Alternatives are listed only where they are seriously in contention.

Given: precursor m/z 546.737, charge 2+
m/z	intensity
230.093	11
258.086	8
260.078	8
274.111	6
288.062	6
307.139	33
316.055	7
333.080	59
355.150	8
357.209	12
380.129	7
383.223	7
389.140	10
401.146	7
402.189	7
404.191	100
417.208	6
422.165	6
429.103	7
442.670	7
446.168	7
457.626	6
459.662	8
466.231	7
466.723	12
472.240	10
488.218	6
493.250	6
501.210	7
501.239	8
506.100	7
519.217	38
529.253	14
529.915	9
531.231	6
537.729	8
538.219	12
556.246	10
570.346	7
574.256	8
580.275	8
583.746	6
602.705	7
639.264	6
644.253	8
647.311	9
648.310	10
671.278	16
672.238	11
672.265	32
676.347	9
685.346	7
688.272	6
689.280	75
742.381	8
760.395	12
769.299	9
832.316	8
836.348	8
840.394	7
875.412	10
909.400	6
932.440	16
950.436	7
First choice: C(cam)GDLKDPC(cam)K (very strong)
Chemical formula: C43H73N13O16S2
Share of listed intensity explained: 62%
Specificity: one end was not made by the enzyme
Matched peaks: 404.191 [y3], 689.280 [b6], 333.080 [b3], 519.217 [y4], 307.139 [y2], 672.265 [b6-NH3], 932.440 [y8], 671.278 [b6-H2O], 538.219 [p-NH3^2], 466.723 [y8^2], 357.209 [internal-DLK], 760.395 [y6], 230.093 [internal-PC(cam)-CO], 875.412 [y7], 556.246 [b5-H2O], 769.299 [b7-NH3], 647.311 [y5], 574.256 [b5], 742.381 [y6-H2O], 258.086 [internal-PC(cam)], 537.729 [p-H2O^2], 501.210 [y4-H2O], 446.168 [b4]

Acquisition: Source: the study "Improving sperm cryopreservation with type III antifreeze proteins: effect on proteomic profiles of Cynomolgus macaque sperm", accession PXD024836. Sample conditions: organism: Macaca fascicularis; material: sperm. Proteolytic enzyme: trypsin. Data were collected on timsTOF Pro.